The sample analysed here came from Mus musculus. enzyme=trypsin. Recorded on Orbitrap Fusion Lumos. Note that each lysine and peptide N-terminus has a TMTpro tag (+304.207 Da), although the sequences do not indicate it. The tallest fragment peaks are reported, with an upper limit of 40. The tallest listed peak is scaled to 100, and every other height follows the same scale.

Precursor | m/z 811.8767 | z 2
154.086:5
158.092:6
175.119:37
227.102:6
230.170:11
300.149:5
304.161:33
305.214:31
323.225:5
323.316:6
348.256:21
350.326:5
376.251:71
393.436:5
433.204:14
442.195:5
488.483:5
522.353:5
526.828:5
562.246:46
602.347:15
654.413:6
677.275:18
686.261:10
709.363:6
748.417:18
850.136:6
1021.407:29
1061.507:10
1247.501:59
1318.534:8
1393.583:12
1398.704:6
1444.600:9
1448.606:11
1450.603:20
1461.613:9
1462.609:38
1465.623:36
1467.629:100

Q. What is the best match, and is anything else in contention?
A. APESQEDEEER
Assignment confidence: 99%

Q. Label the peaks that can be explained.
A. 158.092 = y1-NH3+, 175.119 = y1+, 227.102 = internal PE, 304.161 = y2+, 305.214 = tag ion, 348.256 = a1+, 376.251 = b1+, 433.204 = y3+, 442.195 = internal PESQ, 562.246 = y4+, 602.347 = b3+, 677.275 = y5+, 686.261 = internal PESQED, 1021.407 = y8+, 1061.507 = b7+, 1247.501 = y10+